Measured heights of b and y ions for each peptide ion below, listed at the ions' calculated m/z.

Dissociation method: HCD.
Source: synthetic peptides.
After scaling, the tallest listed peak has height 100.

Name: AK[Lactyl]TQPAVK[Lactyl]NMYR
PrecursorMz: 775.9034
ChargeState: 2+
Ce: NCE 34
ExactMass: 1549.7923
peaks:
  - [175.119, 21, "y1+"]
  - [272.160, 32, "b2+"]
  - [338.182, 3, "y2+"]
  - [373.208, 16, "b3+"]
  - [525.774, 6, "y8++"]
  - [583.266, 7, "y4+"]
  - [783.382, 14, "y5+"]
  - [882.450, 7, "y6+"]
  - [953.487, 7, "y7+"]
  - [1050.540, 100, "y8+"]
  - [1178.599, 14, "y9+"]
  - [1279.646, 32, "y10+"]

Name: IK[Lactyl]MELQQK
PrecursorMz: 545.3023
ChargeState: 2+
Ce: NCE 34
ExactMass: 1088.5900
peaks:
  - [147.113, 22, "y1+"]
  - [275.171, 17, "y2+"]
  - [314.207, 37, "b2+"]
  - [403.230, 8, "y3+"]
  - [445.248, 6, "b3+"]
  - [488.760, 16, "y7++"]
  - [516.314, 23, "y4+"]
  - [574.291, 15, "b4+"]
  - [645.357, 25, "y5+"]
  - [687.375, 3, "b5+"]
  - [776.397, 100, "y6+"]
  - [815.433, 2, "b6+"]
  - [976.513, 41, "y7+"]

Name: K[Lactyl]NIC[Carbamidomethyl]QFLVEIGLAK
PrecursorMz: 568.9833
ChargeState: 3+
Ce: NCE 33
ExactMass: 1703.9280
peaks:
  - [147.113, 70, "y1+"]
  - [315.166, 25, "b2+"]
  - [388.255, 32, "y4+"]
  - [428.250, 28, "b3+"]
  - [501.340, 30, "y5+"]
  - [630.382, 28, "y6+"]
  - [729.451, 100, "y7+"]
  - [842.535, 31, "y8+"]

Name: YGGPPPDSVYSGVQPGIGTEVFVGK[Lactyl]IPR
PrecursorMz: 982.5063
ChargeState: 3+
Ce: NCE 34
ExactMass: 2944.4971
peaks:
  - [175.119, 28, "y1+"]
  - [221.092, 16, "b2+"]
  - [272.172, 68, "y2+"]
  - [278.114, 7, "b3+"]
  - [371.235, 5, "y6++"]
  - [375.166, 5, "b4+"]
  - [385.256, 23, "y3+"]
  - [472.219, 9, "b5+"]
  - [569.272, 2, "b6+"]
  - [585.372, 17, "y4+"]
  - [642.393, 100, "y5+"]
  - [684.299, 9, "b7+"]
  - [741.462, 56, "y6+"]
  - [771.331, 6, "b8+"]
  - [771.438, 21, "y14++"]
  - [870.399, 21, "b9+"]
  - [888.530, 96, "y7+"]
  - [913.512, 5, "y17++"]
  - [987.599, 60, "y8+"]
  - [1033.463, 12, "b10+"]
  - [1116.641, 32, "y9+"]
  - [1120.495, 6, "b11+"]
  - [1177.516, 15, "b12+"]
  - [1217.689, 24, "y10+"]
  - [1274.710, 98, "y11+"]
  - [1276.584, 18, "b13+"]
  - [1387.794, 6, "y12+"]
  - [1404.643, 30, "b14+"]
  - [1444.816, 9, "y13+"]
  - [1541.869, 52, "y14+"]
  - [1558.717, 5, "b16+"]
  - [1671.801, 3, "b17+"]